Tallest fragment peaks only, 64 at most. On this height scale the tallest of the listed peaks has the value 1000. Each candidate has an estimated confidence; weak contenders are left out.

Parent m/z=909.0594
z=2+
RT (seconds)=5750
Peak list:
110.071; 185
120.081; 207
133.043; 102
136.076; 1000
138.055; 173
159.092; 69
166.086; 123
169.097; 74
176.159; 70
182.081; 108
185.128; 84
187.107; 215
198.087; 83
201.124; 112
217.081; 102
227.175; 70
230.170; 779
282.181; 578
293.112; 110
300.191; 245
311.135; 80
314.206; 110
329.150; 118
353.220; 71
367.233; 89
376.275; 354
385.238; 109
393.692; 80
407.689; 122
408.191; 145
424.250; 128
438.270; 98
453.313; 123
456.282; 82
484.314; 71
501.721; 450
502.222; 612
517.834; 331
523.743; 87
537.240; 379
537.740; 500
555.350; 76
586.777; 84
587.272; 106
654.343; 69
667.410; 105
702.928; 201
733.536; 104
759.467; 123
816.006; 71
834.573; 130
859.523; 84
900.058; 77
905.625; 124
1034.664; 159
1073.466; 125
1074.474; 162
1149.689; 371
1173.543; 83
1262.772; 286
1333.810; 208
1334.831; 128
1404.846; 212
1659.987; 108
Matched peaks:
376.275,y1 +K(tmt)
733.536,y2 +K(tmt)
834.573,y3 +T
905.625,y4 +A
1034.664,y5 +E
1149.689,y6 +D
1262.772,y7 +I
1333.810,y8 +A
667.410,y8++
1404.846,y9 +A
702.928,y9++
759.467,y10++ +L
816.006,y11++ +L
859.523,y12++ +S
187.107,b2 +VS
300.191,b3 +L
484.314,b5 +LA
555.350,b6 +A
169.097,b2-H2O
282.181,b3-H2O
900.058,prec-H2O++
314.206,SLL internal
230.170,tag ion
Possible sequences:
- VSLLAAIDEATK(tmt)K(tmt): near certain, 99%
Modifications: a TMT 6/10/11-plex tag on K12 and a TMT 6/10/11-plex tag on K13
Elemental formula: C76[13C]8H147N17[15N]2O24
Calculated monoisotopic mass: 1816.1075 Da
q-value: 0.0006
From protein: Apolipoprotein A-I (APOA1, P02648)
Observed mass: 1816.104 Da
Stretches of unproven order: none

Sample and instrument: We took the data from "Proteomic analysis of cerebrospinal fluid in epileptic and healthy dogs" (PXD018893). In terms of species, the sample is from Canis lupus familiaris. Experimental condition: material: cerebrospinal fluid. Cleavage enzyme: trypsin. The instrument used was Q Exactive Plus.